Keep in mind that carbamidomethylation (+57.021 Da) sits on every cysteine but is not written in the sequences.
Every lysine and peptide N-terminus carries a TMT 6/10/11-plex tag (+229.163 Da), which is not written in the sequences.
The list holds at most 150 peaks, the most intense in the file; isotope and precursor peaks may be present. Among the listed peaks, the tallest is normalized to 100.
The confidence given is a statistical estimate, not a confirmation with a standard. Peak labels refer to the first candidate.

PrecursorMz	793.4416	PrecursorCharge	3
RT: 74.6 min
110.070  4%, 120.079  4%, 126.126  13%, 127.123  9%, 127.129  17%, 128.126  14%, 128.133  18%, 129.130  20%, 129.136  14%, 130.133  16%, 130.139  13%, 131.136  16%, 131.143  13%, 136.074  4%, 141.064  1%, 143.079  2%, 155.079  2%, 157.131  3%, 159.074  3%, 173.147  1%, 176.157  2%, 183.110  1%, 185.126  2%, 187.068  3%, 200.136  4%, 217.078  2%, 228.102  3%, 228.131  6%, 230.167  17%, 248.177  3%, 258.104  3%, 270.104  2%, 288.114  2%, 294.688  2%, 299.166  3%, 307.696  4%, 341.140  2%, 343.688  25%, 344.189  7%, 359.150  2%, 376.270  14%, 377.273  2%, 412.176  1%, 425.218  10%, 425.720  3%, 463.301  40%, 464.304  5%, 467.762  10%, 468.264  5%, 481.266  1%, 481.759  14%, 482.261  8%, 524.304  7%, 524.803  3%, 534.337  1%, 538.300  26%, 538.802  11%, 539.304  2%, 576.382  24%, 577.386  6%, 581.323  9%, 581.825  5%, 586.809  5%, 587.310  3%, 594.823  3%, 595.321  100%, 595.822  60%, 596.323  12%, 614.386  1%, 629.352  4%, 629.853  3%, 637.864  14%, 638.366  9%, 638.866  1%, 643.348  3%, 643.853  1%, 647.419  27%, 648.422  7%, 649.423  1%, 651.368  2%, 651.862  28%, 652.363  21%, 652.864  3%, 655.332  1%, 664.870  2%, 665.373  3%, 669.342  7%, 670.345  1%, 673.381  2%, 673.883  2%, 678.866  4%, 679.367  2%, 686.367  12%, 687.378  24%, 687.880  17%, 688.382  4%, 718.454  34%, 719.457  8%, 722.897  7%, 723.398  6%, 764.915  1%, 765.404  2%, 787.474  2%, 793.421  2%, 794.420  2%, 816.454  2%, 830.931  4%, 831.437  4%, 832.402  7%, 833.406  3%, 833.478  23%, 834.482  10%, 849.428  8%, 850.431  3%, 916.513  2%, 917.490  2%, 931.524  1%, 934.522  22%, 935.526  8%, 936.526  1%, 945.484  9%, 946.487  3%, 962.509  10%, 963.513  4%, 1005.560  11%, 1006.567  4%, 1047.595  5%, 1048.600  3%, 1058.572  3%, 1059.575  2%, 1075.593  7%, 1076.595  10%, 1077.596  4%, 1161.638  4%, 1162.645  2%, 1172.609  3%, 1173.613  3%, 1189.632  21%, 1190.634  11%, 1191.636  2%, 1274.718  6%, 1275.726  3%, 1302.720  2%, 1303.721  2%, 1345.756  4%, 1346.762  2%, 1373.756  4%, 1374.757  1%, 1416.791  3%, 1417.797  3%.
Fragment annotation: 376.27: y1 +K, 463.30: y2 +S, 576.38: y3 +I, 647.42: y4 +A, 718.45: y5 +A, 833.48: y6 +N[Deamidated], 934.52: y7 +T, 467.76: y7^2, 1005.56: y8 +A, 1076.60: y9 +A, 1303.72: y11 +NL, 1416.79: y12 +L, 686.37: b4, 343.69: b4^2, 849.43: b5 +Y, 425.22: b5^2, 962.51: b6 +L, 481.76: b6^2, 1075.59: b7 +L, 538.30: b7^2, 1189.63: b8 +N, 595.32: b8^2, 1302.72: b9 +L, 651.86: b9^2, 1373.76: b10 +A, 687.38: b10^2, 722.90: b11^2 +A, 830.93: b13^2 +TN[Deamidated], 816.45: y6-17, 916.51: y7-18, 669.34: b4-17, 832.40: b5-17, 945.48: b6-17, 1058.57: b7-17, 1172.61: b8-17, 586.81: b8-17^2, 643.35: b9-17^2, 678.87: b10-17^2, 764.92: b12-17^2, 1047.60: a7, 1161.64: a8, 1274.72: a9, 1345.76: a10, 143.08: AA internal, 157.13: LA-28 internal, 159.07: N[Deamidated]A-28 internal, 185.13: LA internal, 187.07: N[Deamidated]A internal, 200.14: LN-28 internal, 217.08: TN[Deamidated] internal, 228.13: LN internal, 258.10: N[Deamidated]AA internal, 270.10: ATN[Deamidated]-18 internal, 288.11: ATN[Deamidated] internal, 299.17: NLA internal, 359.15: AATN[Deamidated] internal, 136.07: Y immonium, 230.17: cleaved tag, 126.13: reporter, 127.12: reporter, 127.13: reporter, 128.13: reporter, 128.13: reporter, 129.13: reporter, 129.14: reporter, 130.13: reporter, 130.14: reporter, 131.14: reporter, 131.14: reporter, 344.19: b4^2 13C, 377.27: y1 13C, 425.72: b5^2 13C, 464.30: y2 13C, 468.26: y7^2 13C, 482.26: b6^2 13C, 538.80: b7^2 13C, 539.30: b7^2 13C2, 577.39: y3 13C, 587.31: b8-17^2 13C, 595.82: b8^2 13C, 596.32: b8^2 13C2, 643.85: b9-17^2 13C, 648.42: y4 13C, 649.42: y4 13C2, 652.36: b9^2 13C, 652.86: b9^2 13C2, 670.35: b4-17 13C, 679.37: b10-17^2 13C, 687.88: b10^2 13C, 688.38: b10^2 13C2, 719.46: y5 13C, 723.40: b11^2 13C, 831.44: b13^2 13C, 833.41: b5-17 13C, 834.48: y6 13C, 850.43: b5 13C, 935.53: y7 13C, 936.53: y7 13C2, 946.49: b6-17 13C, 963.51: b6 13C, 1006.57: y8 13C, 1048.60: a7 13C, 1059.58: b7-17 13C, 1077.60: y9 13C, 1162.65: a8 13C, 1173.61: b8-17 13C, 1190.63: b8 13C, 1191.64: b8 13C2, 1275.73: a9 13C, 1346.76: a10 13C, 1374.76: b10 13C, 1417.80: y12 13C
Potential peptides:
  ARNDYLLNLAATN[Deamidated]AAISK [99%]
Theoretical neutral mass: 2377.3371 Da; Precursor error: -14.3 ppm; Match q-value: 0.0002; Species: Mus musculus

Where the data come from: Organism: Mus musculus. Sample details: run type: fraction series; material: striatum; mixed conditions: vehicle + L-dopa and sitagliptin + L-dopa; fraction: fraction 09. The peptides result from digestion with trypsin. The instrument was Orbitrap Exploris 240, and the fragmentation method was HCD.